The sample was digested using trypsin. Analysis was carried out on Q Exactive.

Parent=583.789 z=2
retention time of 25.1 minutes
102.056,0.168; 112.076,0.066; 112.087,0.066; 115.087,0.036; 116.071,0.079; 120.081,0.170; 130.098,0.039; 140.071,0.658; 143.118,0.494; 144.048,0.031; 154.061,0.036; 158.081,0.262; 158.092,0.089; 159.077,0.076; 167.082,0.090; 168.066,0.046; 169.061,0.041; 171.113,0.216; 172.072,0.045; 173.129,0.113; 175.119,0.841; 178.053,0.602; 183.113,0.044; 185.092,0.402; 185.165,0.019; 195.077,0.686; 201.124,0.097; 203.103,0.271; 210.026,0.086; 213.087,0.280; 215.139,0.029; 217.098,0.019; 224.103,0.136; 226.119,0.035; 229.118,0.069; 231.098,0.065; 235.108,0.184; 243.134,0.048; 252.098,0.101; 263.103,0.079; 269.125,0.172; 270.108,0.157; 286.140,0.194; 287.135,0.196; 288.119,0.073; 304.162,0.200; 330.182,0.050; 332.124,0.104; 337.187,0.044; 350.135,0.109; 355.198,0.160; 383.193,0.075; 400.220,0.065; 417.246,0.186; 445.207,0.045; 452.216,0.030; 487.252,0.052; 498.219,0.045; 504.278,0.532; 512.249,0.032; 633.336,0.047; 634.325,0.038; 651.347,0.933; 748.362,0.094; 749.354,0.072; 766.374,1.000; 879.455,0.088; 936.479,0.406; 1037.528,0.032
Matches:
1) ETGLDFSIER (confidence 99%)
Elemental formula: C50H79N13O19
Calculated mass: 1165.5615 Da
Intensity explained: 67%
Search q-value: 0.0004
Observed mass: 1165.563 Da
Ion assignments: 175.119 -> y1, 304.162 -> y2, 417.246 -> y3, 504.278 -> y4, 651.347 -> y5, 766.374 -> y6, 879.455 -> y7, 936.479 -> y8, 1037.528 -> y9, 231.098 -> b2, 288.119 -> b3, 158.092 -> y1-NH3, 287.135 -> y2-NH3, 400.220 -> y3-NH3, 487.252 -> y4-NH3, 633.336 -> y5-H2O, 634.325 -> y5-NH3, 748.362 -> y6-H2O, 749.354 -> y6-NH3, 213.087 -> b2-H2O, 270.108 -> b3-H2O, 383.193 -> b4-H2O, 498.219 -> b5-H2O, 102.056 -> a1, 203.103 -> a2, 143.118 -> int. GL-CO, 159.077 -> int. TG, 171.113 -> int. GL, 173.129 -> int. SI-CO, 183.113 -> int. SI-H2O, 201.124 -> int. SI, 215.139 -> int. IE-CO, 217.098 -> int. FS-H2O, 229.118 -> int. LD, 235.108 -> int. FS, 243.134 -> int. IE, 263.103 -> int. DF, 286.140 -> int. GLD, 332.124 -> int. DFS-H2O, 350.135 -> int. DFS, 112.087 -> R-NH3 immonium, 120.081 -> F immonium